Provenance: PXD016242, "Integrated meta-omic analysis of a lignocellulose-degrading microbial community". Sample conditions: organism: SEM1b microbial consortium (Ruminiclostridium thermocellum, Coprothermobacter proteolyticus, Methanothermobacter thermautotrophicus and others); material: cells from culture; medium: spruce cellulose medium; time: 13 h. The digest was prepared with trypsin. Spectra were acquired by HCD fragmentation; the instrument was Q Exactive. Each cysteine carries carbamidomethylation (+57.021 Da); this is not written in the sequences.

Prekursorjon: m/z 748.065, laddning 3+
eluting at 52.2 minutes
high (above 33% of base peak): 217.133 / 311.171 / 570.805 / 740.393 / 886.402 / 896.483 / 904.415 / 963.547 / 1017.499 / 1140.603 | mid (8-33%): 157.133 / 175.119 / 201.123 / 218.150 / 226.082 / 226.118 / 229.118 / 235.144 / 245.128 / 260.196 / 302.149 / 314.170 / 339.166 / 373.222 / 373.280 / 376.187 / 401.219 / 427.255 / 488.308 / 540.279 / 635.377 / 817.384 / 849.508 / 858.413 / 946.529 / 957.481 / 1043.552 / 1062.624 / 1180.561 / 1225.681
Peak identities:
- y2 +IK, 260.20
- y3 +L, 373.28
- y4 +D, 488.31
- y5 +F, 635.38
- y7 +TI, 849.51
- y8 +N, 963.55
- y9 +V, 1062.62
- y10 +Y, 1225.68
- b7, 817.38
- b8 +S, 904.42
- b9 +I, 1017.50
- b10 +Y, 1180.56
- y8-NH3, 946.53
- b4-H2O++, 226.12
- b8-H2O, 886.40
- int(IFD), 376.19
Candidate: KPNEQGYSIYVNTIFDLIK [99%]
Modifications: none | Molecular formula: C104H160N24O31 | Explained intensity: 38% | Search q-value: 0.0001